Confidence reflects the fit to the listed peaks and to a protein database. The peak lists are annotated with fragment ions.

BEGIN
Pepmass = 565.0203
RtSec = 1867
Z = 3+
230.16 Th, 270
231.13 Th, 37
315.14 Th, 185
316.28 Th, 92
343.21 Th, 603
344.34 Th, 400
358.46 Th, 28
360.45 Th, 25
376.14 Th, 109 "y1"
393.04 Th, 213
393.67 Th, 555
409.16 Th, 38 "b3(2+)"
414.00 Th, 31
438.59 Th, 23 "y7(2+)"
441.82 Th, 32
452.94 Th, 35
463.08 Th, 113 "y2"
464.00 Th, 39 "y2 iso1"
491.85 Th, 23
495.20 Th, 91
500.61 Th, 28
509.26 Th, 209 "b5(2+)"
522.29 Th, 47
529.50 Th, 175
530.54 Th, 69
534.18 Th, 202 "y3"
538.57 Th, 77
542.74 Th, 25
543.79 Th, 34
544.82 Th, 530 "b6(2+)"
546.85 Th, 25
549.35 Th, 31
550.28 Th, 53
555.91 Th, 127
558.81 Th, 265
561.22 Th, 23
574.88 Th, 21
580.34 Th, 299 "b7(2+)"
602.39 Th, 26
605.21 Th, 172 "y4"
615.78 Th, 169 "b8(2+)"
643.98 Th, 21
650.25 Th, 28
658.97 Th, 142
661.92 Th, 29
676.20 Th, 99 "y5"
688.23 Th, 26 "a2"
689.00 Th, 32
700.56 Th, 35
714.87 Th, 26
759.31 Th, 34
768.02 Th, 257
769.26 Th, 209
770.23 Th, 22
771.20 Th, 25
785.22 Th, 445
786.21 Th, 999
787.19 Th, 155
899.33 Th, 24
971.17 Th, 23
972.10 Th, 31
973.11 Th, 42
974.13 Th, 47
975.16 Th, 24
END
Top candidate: (tmt)-K(tmt)ETSLAAASK(tmt)
Probability: 99%
Runners-up: none in contention
Modified residues: a TMT 6/10/11-plex tag on the N-terminus, a TMT 6/10/11-plex tag on K1 and a TMT 6/10/11-plex tag on K10
Formula: C66[13C]12H136N15[15N]3O22
Monoisotopic mass: 1692.0390 Da
Matched intensity: 24%
Backbone bonds with an ion: 6 of 9
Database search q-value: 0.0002
Protein: E3 ubiquitin-protein ligase MYCBP2 (Mycbp2, Q7TPH6)
Measured neutral mass: 1692.039 Da
Stretches of unproven order: K1-T3, S4-L5

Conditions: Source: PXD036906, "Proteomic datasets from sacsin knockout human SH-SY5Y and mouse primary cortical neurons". The analysed material came from Mus musculus. Digested with trypsin. Precursor fragmentation: CID. Fragment masses are of low resolution, good to about 0.5 m/z.